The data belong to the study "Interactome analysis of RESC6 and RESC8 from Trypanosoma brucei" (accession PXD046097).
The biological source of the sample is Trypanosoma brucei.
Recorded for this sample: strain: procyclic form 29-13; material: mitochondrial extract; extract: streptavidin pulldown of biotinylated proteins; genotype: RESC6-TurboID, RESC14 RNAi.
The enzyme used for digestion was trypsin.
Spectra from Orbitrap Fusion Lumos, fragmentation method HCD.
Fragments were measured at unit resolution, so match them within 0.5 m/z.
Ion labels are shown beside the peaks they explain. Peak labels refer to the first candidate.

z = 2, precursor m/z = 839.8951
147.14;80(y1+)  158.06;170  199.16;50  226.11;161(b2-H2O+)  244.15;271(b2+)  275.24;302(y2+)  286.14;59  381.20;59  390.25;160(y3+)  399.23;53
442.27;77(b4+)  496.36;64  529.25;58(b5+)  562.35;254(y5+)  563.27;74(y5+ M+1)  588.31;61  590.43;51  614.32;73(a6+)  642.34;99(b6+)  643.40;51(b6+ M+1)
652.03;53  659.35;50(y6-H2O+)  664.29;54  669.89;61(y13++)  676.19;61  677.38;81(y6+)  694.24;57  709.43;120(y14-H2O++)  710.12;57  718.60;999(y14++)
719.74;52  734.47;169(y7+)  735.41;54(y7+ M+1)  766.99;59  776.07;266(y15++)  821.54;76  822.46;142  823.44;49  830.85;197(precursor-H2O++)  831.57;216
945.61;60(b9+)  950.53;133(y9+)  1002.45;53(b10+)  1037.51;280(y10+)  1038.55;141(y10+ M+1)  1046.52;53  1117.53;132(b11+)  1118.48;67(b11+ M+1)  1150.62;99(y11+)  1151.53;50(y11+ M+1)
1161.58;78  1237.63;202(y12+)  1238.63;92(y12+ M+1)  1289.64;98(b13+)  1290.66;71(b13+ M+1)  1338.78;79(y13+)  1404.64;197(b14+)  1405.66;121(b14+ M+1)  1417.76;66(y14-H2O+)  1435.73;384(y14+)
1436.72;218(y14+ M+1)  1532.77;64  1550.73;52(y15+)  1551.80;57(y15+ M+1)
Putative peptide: KDPTSLSSEGN[+0.9840]GDDKK, probability 0.98
Elemental formula: C67H111N19O31 | Theoretical neutral mass: 1677.7693 Da | Error: +3.8 ppm | Share of listed intensity explained: 79% | Bonds covered: 13 of 15 | Protein match: Uncharacterized protein (Tb06.28P18.1040, Q585M2) | Residues: 352-367 | Observed mass: 1677.776 Da